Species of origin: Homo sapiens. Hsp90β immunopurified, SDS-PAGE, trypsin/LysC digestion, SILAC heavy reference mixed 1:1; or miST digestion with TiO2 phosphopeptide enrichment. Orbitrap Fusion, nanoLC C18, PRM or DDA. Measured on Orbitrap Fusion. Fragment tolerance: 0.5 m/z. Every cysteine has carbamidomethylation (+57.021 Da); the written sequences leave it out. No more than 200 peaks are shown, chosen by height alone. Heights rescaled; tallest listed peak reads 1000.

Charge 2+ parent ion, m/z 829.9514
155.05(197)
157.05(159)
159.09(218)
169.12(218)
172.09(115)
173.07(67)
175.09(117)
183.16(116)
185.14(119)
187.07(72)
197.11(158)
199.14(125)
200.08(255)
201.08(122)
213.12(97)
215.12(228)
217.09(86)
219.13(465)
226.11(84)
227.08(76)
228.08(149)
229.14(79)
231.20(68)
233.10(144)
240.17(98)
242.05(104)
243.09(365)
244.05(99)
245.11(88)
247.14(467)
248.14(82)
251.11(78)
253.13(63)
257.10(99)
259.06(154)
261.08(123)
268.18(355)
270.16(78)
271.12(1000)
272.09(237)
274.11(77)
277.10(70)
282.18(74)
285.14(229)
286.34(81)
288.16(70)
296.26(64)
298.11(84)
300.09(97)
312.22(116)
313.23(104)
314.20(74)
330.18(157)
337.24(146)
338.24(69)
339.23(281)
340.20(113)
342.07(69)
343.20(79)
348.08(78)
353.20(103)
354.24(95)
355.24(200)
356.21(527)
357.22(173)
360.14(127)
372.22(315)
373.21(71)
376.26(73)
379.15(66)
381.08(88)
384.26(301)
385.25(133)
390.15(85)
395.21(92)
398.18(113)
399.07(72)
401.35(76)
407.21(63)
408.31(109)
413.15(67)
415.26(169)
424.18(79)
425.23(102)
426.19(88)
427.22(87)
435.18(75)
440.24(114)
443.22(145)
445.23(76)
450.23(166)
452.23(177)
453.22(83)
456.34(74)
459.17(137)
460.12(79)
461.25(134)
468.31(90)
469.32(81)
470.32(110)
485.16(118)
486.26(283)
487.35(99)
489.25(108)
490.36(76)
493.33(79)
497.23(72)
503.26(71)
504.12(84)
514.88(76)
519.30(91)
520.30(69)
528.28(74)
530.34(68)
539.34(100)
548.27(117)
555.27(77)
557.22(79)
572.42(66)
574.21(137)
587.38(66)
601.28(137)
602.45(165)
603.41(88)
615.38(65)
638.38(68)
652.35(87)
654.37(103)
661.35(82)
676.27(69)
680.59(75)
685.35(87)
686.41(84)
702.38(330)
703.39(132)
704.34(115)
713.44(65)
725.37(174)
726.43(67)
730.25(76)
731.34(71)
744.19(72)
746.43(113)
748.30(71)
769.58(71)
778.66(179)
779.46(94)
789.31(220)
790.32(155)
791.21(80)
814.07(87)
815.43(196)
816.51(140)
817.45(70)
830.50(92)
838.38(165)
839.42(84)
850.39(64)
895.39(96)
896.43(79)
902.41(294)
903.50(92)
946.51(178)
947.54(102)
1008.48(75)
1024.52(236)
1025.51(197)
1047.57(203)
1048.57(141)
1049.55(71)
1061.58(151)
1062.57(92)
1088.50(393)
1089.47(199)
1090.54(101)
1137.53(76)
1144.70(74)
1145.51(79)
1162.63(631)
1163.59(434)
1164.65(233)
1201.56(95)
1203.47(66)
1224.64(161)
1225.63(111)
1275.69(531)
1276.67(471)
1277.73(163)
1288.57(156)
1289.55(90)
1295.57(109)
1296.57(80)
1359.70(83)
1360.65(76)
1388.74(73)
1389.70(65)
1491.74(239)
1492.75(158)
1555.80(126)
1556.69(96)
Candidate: VGNIIDTMITDAFLK[Label:13C(6)15N(2)]
How sure: confident
Molecular formula: C68[13C]6H123N15[15N]2O23S
Precursor mass error: +2.5 ppm
Bond coverage: 13 of 14
Source protein: Deoxynucleoside triphosphate triphosphohydrolase SAMHD1 (SAMHD1, Q9Y3Z3)
Species: Homo sapiens
Precursor neutral mass: 1657.888 Da
Identified fragments: 271.12 = b3; 1162.63 = y10; 1275.69 = y11; 356.21 = a4; 1276.67 = y11 isotope; 1163.59 = y10 isotope; 243.09 = a3; 268.18 = y2; 702.38 = y6; 384.26 = b4; 486.26 = y4; 1047.57 = y9; 155.05 = y1; 815.43 = y7; 946.51 = y8; 415.26 = y3; 157.05 = b2; 1048.57 = y9 isotope; 601.28 = y5; 703.39 = y6 isotope; 947.54 = y8 isotope; 487.35 = y4 isotope; 468.31 = y4-H2O; 685.35 = y6-NH3 or a7; 251.11 = y2-NH3; 1388.74 = y12; 497.23 = b5; 638.38 = y11++; 713.44 = b7; 1389.70 = y12 isotope; 253.13 = b3-H2O